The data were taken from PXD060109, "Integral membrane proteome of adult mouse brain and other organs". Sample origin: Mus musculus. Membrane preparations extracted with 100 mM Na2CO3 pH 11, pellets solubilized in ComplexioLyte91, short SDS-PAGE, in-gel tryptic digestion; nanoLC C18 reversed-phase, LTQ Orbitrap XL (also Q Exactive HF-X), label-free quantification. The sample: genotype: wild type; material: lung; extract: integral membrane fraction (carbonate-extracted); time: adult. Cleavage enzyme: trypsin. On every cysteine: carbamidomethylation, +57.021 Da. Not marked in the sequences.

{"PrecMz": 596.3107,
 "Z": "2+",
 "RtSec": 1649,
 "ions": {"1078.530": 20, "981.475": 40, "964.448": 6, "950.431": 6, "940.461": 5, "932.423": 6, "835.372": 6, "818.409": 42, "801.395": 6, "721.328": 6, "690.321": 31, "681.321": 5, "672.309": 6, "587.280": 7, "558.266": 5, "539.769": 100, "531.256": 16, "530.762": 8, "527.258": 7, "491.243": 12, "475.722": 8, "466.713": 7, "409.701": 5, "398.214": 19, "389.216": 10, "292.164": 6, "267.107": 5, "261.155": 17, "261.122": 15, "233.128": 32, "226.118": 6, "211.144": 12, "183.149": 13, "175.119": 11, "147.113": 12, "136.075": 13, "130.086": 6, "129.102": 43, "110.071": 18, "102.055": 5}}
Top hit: IPYKYEHNK
Confidence: high, 99%
Runners-up: n/a
Modified residues: none; Chemical formula: C56H82N14O15; Calculated monoisotopic mass: 1190.6084 Da; Intensity explained: 88%; Backbone bonds with an ion: 8 of 8; Protein: Guanine nucleotide-binding protein G(q) subunit alpha (Gnaq, P21279); Position in protein: 99-107; Protein's organism: Mus musculus; Precursor neutral mass: 1190.607 Da; Residues whose order the peaks leave open: none
Peak labels: y1 147.113; y2 261.155; y3 398.214; y4 527.258; y5 690.321; y6 818.409; y7 981.475; y7^2+ 491.243; y8 1078.530; y8^2+ 539.769; b2 211.144; y1-18 129.102; y1-17 130.086; y5-18 672.309; y6-17 801.395; y7-17 964.448; y8-18^2+ 530.762; y8-17^2+ 531.256; a2 183.149; int. PY-28 233.128; int. PY 261.122; int. EH 267.107; int. YK 292.164; int. PYK 389.216; int. KYEH 558.266; int. PYKYE 681.321; E immonium 102.055; H immonium 110.071; Y immonium 136.075